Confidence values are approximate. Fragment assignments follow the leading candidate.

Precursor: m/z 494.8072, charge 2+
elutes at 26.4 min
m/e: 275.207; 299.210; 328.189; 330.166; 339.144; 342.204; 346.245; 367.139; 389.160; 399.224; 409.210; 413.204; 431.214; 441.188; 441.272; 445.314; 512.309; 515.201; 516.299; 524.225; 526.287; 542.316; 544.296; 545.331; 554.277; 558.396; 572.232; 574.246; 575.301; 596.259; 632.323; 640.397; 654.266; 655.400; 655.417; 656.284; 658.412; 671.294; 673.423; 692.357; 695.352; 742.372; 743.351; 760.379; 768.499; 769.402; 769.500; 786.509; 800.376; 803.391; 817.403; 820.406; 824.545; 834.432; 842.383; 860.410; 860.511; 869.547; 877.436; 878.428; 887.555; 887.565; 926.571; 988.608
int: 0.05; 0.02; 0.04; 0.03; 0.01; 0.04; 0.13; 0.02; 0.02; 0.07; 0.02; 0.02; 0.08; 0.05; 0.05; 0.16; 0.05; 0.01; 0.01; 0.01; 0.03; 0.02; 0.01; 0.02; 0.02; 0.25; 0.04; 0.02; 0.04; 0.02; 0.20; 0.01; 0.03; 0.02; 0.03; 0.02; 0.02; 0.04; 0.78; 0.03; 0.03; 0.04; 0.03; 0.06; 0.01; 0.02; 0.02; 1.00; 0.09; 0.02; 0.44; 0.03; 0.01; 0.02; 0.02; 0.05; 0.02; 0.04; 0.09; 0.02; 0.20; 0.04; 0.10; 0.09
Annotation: y2+ = 275.207, y3+ = 346.245, y4+ = 445.314, y5+ = 558.396, y6+ = 673.423, y7+ = 786.509, y8+ = 887.555, b4+ = 431.214, b5+ = 544.296, y6-H2O+ = 655.417, y7-H2O+ = 768.499, y8-H2O+ = 869.547, b4-H2O+ = 413.204, b5-H2O+ = 526.287, a5+ = 516.299, precursor+ = 988.608, int. VAK = 299.210, int. DIV = 328.189, int. TLD = 330.166, int. LDI = 342.204, int. DIVA = 399.224, int. LDIV = 441.272
Sequence: TTLDIVAKK
ID confidence: 0.99
Competing matches: none
Modified residues: none | Formula: C44H81N11O14 | Share of listed intensity explained: 63% | Bond coverage: 7 of 8 | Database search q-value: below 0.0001 | Organism: Chryseobacterium nematophagum | Stretches of unproven order: none

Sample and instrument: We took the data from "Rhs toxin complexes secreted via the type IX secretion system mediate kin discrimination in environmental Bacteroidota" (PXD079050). Organism: Chryseobacterium nematophagum. Conditions of this sample: material: culture supernatant (secreted proteins); genotype: wild type; time: overnight culture; extract: TCA precipitation. Protease used: trypsin. Measurements were performed with timsTOF HT as the instrument.